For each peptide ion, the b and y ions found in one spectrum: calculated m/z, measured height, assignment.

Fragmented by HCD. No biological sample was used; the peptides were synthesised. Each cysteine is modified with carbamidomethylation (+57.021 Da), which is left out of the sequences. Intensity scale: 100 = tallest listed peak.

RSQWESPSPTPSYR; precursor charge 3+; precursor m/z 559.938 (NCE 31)
1156.538 ... 1 b10
1120.527 ... 1 y10
991.484 ... 8 y9
958.438 ... 33 b8
904.452 ... 29 y8
807.400 ... 26 y7
774.353 ... 80 b6
720.367 ... 100 y6
687.321 ... 56 b5
623.315 ... 18 y5
560.767 ... 1 y10 2+
558.278 ... 28 b4
522.267 ... 84 y4
496.246 ... 5 y9 2+
479.723 ... 3 b8 2+
452.730 ... 10 y8 2+
425.214 ... 6 y3
404.203 ... 4 y7 2+
387.680 ... 8 b6 2+
372.199 ... 17 b3
360.687 ... 27 y6 2+
344.164 ... 3 b5 2+
338.182 ... 1 y2
279.643 ... 4 b4 2+
261.637 ... 14 y4 2+
244.140 ... 1 b2
175.119 ... 6 y1

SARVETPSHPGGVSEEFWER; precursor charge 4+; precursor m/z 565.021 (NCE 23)
965.480 ... 7 b9
884.418 ... 19 b17 2+
810.884 ... 100 b16 2+
766.352 ... 23 y5
746.363 ... 61 b15 2+
681.842 ... 38 b14 2+
638.326 ... 85 b13 2+
637.309 ... 64 y4
588.791 ... 10 b12 2+
560.281 ... 11 b11 2+
490.241 ... 76 y3
483.244 ... 2 b9 2+
319.158 ... 23 y4 2+
304.162 ... 18 y2
245.624 ... 11 y3 2+
175.119 ... 10 y1

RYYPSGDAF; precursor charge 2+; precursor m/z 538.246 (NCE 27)
910.405 ... 78 b8
839.368 ... 100 b7
756.320 ... 1 y7
724.341 ... 8 b6
667.320 ... 13 b5
593.257 ... 12 y6
580.288 ... 1 b4
496.204 ... 1 y5
483.235 ... 47 b3
455.706 ... 3 b8 2+
420.188 ... 7 b7 2+
409.172 ... 1 y4
362.674 ... 1 b6 2+
352.150 ... 1 y3
334.164 ... 3 b5 2+
320.172 ... 5 b2
290.648 ... 2 b4 2+
237.123 ... 18 y2
166.086 ... 73 y1

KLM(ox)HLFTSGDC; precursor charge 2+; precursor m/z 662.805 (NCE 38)
1196.507 ... 1 y10
1146.561 ... 1 b10
974.513 ... 1 b8
936.388 ... 1 y8
887.481 ... 1 b7
786.433 ... 2 b6
686.245 ... 1 y6
639.365 ... 8 b5
526.281 ... 11 b4
516.271 ... 1 b9 2+
438.129 ... 6 y4
393.720 ... 2 b6 2+
389.222 ... 2 b3
351.097 ... 7 y3
320.186 ... 2 b5 2+
294.075 ... 28 y2
242.186 ... 1 b2
179.048 ... 100 y1

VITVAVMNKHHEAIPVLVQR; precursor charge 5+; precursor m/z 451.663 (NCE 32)
870.485 ... 2 b16 2+
820.951 ... 2 b15 2+
772.424 ... 36 b14 2+
715.882 ... 26 b13 2+
711.451 ... 9 y6
680.364 ... 4 b12 2+
614.677 ... 1 y16 3+
614.398 ... 6 y5
581.341 ... 1 y10 2+
580.659 ... 2 b16 3+
515.330 ... 77 y4
484.313 ... 3 b5
477.591 ... 1 b13 3+
402.246 ... 100 y3
356.229 ... 6 y6 2+
314.207 ... 7 b3
303.178 ... 48 y2
258.169 ... 6 y4 2+
213.160 ... 25 b2
201.627 ... 6 y3 2+
175.119 ... 23 y1

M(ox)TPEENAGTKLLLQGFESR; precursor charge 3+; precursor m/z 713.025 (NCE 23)
1414.725 ... 1 b13
1301.641 ... 1 b12
1188.557 ... 1 b11
1062.594 ... 1 y9
995.516 ... 2 y18 2+
949.510 ... 3 y8
944.992 ... 100 y17 2+
938.461 ... 1 b17 2+
896.465 ... 2 y16 2+
836.426 ... 7 y7
831.944 ... 4 y15 2+
789.308 ... 1 b7
771.895 ... 2 b14 2+
767.423 ... 4 y14 2+
723.342 ... 8 y6
718.271 ... 1 b6
710.401 ... 2 y13 2+
674.883 ... 2 y12 2+
651.324 ... 2 b12 2+
646.372 ... 1 y11 2+
604.228 ... 1 b5
595.848 ... 1 y10 2+
595.283 ... 10 y5
594.782 ... 2 b11 2+
538.262 ... 2 y4
475.186 ... 1 b4
418.717 ... 1 y7 2+
391.194 ... 1 y3
362.175 ... 1 y6 2+
262.151 ... 2 y2
249.090 ... 37 b2
175.119 ... 1 y1

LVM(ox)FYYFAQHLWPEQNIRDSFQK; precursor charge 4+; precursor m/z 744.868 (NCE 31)
1361.681 ... 38 y11
1235.601 ... 21 y19 2+
1154.069 ... 31 y18 2+
1072.537 ... 24 y17 2+
999.003 ... 22 y16 2+
963.484 ... 16 y15 2+
922.104 ... 42 y21 3+
901.434 ... 33 b21 3+
899.455 ... 38 y14 2+
873.092 ... 57 y20 3+
830.926 ... 23 y13 2+
824.069 ... 71 y19 3+
774.384 ... 64 y12 2+
769.715 ... 60 y18 3+
715.361 ... 32 y17 3+
715.352 ... 32 b11 2+
681.344 ... 100 y11 2+
670.327 ... 12 b5
666.338 ... 18 y16 3+
599.973 ... 10 y14 3+
568.296 ... 12 y9 2+
554.286 ... 8 y13 3+
509.272 ... 24 y4
360.195 ... 53 b3
213.160 ... 86 b2
147.113 ... 45 y1

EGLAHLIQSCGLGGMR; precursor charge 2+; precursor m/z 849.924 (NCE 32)
1399.693 ... 5 y13
1328.656 ... 26 y12
1279.646 ... 2 b12
1191.597 ... 81 y11
1078.513 ... 100 y10
965.429 ... 63 y9
862.478 ... 4 b8
837.371 ... 30 y8
785.403 ... 5 y15 2+
756.892 ... 3 y14 2+
750.339 ... 10 y7
734.420 ... 9 b7
700.350 ... 7 y13 2+
664.832 ... 34 y12 2+
621.336 ... 29 b6
590.308 ... 7 y6
533.286 ... 2 y5
508.251 ... 34 b5
420.202 ... 8 y4
371.193 ... 2 b4
363.181 ... 2 y3
300.155 ... 8 b3
187.071 ... 6 b2
175.119 ... 9 y1